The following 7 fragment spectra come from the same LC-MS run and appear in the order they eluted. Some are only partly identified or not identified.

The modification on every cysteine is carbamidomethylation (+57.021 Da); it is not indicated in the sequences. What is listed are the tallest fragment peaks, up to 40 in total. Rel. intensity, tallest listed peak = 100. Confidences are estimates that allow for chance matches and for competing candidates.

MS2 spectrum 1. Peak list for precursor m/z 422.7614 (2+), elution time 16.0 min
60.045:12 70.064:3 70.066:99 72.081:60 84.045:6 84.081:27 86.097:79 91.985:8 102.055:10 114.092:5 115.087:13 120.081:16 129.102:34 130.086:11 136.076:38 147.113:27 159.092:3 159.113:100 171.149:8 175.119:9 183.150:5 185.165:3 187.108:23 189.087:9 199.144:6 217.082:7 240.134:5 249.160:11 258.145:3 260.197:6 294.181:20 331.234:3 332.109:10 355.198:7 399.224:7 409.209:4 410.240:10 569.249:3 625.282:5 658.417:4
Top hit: SVVVEAIK (50%)
Fragment matches: [(159.11, "a2+"), (86.10, "immonium L/I"), (72.08, "immonium V"), (129.10, "y1-H2O+"), (84.08, "immonium K-NH3"), (147.11, "y1+"), (187.11, "b2+"), (60.05, "a1+"), (130.09, "y1-NH3+"), (102.06, "immonium E"), (171.15, "int VV-CO"), (399.22, "int VVEA"), (84.05, "immonium E-H2O"), (260.20, "y2+"), (199.14, "int VV"), (658.42, "y6+"), (331.23, "y3+")]

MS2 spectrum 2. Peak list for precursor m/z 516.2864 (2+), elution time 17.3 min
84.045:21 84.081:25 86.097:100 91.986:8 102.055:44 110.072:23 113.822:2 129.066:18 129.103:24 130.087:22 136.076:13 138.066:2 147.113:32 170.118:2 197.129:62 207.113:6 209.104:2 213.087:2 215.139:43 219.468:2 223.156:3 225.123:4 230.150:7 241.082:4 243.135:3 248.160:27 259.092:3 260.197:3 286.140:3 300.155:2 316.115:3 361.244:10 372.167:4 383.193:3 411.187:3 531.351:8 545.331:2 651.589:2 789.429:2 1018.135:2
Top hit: EIEEGLITK (80%)
Fragment matches: [(86.10, "immonium L/I"), (102.06, "a1+"), (215.14, "a2+"), (147.11, "y1+"), (248.16, "y2+"), (84.08, "immonium K-NH3"), (129.10, "y1-H2O+"), (130.09, "y1-NH3+"), (84.05, "immonium E-H2O"), (361.24, "y3+"), (531.35, "y5+"), (230.15, "y2-H2O+"), (241.08, "int EE-H2O"), (225.12, "b2-H2O+"), (316.12, "int EEG"), (243.14, "b2+"), (259.09, "int EE"), (300.16, "int EGL"), (789.43, "y7+")]

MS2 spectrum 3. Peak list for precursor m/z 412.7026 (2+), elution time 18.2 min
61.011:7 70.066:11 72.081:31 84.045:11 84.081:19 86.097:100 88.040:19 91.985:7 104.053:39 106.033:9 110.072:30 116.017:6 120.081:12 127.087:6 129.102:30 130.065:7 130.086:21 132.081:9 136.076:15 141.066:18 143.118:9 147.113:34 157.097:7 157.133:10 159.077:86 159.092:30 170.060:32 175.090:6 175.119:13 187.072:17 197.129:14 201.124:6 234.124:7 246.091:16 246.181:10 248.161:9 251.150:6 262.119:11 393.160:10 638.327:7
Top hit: DAMNFVK (40%)
Fragment matches: [(159.08, "a2+"), (104.05, "immonium M"), (147.11, "y1+"), (72.08, "immonium V"), (129.10, "y1-H2O+"), (130.09, "y1-NH3+"), (84.08, "immonium K-NH3"), (88.04, "a1+"), (187.07, "b2+"), (120.08, "immonium F"), (246.18, "y2+"), (393.16, "int MNF"), (638.33, "y5+")]

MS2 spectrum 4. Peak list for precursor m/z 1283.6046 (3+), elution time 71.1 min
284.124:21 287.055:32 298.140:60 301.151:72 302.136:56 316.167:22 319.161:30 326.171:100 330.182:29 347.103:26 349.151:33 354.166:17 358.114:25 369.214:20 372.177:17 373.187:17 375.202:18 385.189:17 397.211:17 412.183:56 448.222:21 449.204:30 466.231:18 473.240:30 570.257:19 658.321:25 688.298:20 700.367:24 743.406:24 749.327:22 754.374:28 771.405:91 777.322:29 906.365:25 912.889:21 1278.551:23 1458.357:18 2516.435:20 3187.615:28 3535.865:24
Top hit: no reliable match

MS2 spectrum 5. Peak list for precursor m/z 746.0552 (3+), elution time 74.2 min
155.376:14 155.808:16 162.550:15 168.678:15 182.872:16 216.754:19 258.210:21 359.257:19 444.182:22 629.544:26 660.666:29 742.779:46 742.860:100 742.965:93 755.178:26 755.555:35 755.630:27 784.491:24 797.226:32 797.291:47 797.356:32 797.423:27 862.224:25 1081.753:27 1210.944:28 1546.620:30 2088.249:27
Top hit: unassigned

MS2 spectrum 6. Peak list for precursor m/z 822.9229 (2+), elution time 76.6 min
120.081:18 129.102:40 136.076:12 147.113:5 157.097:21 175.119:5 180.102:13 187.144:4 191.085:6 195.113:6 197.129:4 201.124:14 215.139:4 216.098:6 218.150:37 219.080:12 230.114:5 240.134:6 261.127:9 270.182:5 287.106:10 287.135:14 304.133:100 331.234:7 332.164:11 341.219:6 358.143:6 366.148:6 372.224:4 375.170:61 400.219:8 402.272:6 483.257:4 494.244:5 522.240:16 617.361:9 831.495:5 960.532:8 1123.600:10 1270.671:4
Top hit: none found

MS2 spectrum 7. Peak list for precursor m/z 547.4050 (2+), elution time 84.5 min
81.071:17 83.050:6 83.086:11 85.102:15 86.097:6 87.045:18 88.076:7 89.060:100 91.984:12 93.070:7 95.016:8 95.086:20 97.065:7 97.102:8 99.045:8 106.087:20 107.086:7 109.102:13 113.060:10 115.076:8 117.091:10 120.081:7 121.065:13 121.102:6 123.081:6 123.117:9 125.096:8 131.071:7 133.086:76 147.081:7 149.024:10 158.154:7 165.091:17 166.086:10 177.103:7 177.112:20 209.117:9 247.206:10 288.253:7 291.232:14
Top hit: no reliable match

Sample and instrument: Sample species: Vibrio anguillarum. Proteolytic enzyme: trypsin. Acquisition details: instrument Q Exactive, fragmentation HCD.